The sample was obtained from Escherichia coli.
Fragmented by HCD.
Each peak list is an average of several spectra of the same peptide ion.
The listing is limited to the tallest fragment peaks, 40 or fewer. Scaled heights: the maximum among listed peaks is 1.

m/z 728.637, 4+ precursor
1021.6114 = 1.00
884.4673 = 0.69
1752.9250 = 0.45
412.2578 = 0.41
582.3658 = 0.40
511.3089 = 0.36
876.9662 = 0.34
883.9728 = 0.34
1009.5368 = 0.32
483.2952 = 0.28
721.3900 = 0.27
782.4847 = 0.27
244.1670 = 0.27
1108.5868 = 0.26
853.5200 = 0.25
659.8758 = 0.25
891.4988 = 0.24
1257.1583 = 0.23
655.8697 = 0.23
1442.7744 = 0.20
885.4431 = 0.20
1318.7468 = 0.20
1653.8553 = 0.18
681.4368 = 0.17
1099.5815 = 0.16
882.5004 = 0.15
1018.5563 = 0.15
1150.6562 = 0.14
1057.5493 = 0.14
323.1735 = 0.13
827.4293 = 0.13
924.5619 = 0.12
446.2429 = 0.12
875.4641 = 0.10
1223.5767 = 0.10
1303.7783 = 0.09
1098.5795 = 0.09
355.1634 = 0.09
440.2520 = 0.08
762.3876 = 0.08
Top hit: PALATFAM[Oxidation]PDVPPAPTPAEPAATVVAPAPK, fairly high, 90%
Monoisotopic mass: 2910.5201 Da; Intensity explained: 47%; Bond coverage: 12 of 29
Ions assigned:
mz,ion
1021.6114,y11
412.2578,y4
582.3658,y6
511.3089,y11++
483.2952,y5
782.4847,y8
244.1670,y2
853.5200,y9
659.8758,y14++
891.4988,y19++
1318.7468,y14
681.4368,y7
882.5004,y19-H2O++
1150.6562,y12
924.5619,y10
440.2520,int(PAATV)